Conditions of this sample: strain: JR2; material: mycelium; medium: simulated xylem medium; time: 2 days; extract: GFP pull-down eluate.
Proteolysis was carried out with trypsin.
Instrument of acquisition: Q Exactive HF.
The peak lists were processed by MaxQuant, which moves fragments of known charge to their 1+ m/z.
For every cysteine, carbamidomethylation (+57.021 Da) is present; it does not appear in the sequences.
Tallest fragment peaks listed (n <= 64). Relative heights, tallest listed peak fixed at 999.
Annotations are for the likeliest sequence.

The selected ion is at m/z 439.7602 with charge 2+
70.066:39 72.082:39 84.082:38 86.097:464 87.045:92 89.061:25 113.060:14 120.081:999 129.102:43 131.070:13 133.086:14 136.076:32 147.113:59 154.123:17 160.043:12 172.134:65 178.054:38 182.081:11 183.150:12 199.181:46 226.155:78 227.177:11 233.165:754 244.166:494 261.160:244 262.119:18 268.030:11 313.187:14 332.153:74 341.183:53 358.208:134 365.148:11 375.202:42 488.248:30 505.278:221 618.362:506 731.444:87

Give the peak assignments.
147.11 [y1], 244.17 [y2], 358.21 [y3], 505.28 [y4], 618.36 [y5], 731.44 [y6], 261.16 [b2], 129.10 [y1-H2O], 226.16 [y2-H2O], 341.18 [y3-NH3], 488.25 [y4-NH3], 233.17 [a2], 199.18 [int(LI-CO)], 227.18 [int(LI)], 262.12 [int(FN)], 375.20 [int(IFN)], 70.07 [imm(P)], 84.08 [imm(K-NH3)], 86.10 [imm(L/I)], 120.08 [imm(F)]

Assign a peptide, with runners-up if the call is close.
FLIFNPK (very strong, 99%)

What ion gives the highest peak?
m/z 120.081 is labelled imm(F), which refers to the immonium ion of phenylalanine.

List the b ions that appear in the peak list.
b2.

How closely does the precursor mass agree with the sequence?
Referenced to the computed m/z of 439.7604, the error is -0.4 ppm.

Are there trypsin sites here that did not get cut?
Zero missed sites.